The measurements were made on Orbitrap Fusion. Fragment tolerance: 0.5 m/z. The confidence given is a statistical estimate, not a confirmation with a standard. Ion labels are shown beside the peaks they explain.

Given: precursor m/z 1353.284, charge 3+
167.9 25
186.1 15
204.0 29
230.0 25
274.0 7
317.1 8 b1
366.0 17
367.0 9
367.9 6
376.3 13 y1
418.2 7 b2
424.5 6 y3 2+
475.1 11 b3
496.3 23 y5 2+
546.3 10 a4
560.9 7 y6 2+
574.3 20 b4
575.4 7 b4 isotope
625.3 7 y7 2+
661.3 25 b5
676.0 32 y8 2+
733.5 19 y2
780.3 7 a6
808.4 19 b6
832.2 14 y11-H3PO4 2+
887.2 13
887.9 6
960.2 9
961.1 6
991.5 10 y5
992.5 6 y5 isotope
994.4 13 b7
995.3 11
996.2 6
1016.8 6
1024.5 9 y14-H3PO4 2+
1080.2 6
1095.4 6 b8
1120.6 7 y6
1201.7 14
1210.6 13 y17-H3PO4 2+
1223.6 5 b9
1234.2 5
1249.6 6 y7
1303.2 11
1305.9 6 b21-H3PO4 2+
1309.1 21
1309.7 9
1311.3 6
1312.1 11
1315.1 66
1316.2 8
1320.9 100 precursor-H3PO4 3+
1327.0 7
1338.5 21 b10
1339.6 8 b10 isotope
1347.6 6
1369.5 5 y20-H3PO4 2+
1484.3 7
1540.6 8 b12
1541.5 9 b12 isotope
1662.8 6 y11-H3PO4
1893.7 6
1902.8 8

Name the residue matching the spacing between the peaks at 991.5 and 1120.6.
Spacing 129.1 -> glutamate (E), residue mass 129.0.

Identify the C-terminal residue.
Lysine, written K.

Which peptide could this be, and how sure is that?
(tmt)-STGVSFWTQDSDENEQEQQS(ph)DTEEGSNK(tmt)K(tmt)
Est. probability: 90%
Lower-ranked matches: (tmt)-STGVSFWTQDSDENEQEQQSDT(ph)EEGSNK(tmt)K(tmt) (confidence 5%)
The peaks do not settle the modification site.

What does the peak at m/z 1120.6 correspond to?
m/z 1120.6, ion y6, the last 6 residues (EGSNKK), charge 1+.

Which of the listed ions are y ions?
y1, y2, y3, y5, y6, y7 and y8.

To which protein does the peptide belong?
Protein phosphatase 1 regulatory subunit 12A (PPP1R12A, O14974), residues 852 to 880.

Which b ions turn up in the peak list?
b1, b2, b3, b4, b5, b6, b7, b8, b9, b10 and b12.